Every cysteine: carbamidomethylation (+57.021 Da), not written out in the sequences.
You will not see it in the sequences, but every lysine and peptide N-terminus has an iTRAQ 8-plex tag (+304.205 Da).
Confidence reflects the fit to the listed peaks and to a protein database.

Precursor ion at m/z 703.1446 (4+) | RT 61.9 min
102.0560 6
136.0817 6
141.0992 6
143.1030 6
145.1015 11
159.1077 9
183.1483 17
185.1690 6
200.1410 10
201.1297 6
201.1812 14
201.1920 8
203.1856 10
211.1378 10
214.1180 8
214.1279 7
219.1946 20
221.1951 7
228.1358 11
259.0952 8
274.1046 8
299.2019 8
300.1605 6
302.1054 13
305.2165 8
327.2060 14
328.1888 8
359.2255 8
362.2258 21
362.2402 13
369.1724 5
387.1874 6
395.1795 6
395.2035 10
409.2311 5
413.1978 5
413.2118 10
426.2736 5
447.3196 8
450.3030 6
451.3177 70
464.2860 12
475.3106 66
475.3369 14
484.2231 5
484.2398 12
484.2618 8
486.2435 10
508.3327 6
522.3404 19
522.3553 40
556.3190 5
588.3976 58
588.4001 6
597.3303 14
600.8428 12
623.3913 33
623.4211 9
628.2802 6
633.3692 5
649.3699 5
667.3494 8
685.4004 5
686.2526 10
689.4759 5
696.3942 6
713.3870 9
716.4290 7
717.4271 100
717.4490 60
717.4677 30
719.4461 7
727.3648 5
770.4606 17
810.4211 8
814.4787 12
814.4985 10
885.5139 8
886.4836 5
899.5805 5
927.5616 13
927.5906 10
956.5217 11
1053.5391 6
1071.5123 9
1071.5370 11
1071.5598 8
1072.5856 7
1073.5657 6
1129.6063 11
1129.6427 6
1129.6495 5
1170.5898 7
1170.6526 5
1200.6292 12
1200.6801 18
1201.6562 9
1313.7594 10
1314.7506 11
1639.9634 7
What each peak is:
y(1) 451.3177
y(2) 522.3553
y(3) 623.3913
y(4) 770.4606
y(5) 885.5139
y(6) 956.5217
y(7) 1071.5598
y(8) 1170.6526
b(1) 362.2402
b(2) 475.3106
b(3) 588.4001
b(4) 717.4490
b(5) 814.4985
b(6) 927.5906
b(8) 1129.6427
b(9) 1200.6801
b(10) 1313.7594
b(13) 1639.9634
y(7)-18 1053.5391
a(2) 447.3196
internal SDA 274.1046
internal LVN[+0.9840] 328.1888
internal ISDA 387.1874
internal VNLV 426.2736
internal PISDA 484.2398
Imm-E 102.0560
Proposed peptide: GIIEPISDAIVNLVN[+0.9840]ADFTAK - 0.70; GIIEPISDAIVNLVNADFTAK isolated at M+1 - 0.15; GIIEPISDAIVN[+0.9840]LVNADFTAK - 0.10
Source protein: D-3-phosphoglycerate dehydrogenase (Ahy_B04g068939, A0A444ZB77); Species: Arachis hypogaea; Measured neutral mass: 2808.549 Da

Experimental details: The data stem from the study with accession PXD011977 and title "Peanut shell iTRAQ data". The origin of the sample is Arachis hypogaea. The sample: run type: fraction series; material: shell; extract: high-pH reversed-phase peptide fraction; itraq channels: mixed treatment conditions. Proteolysis was carried out with trypsin. Instrument of acquisition: TripleTOF 5600.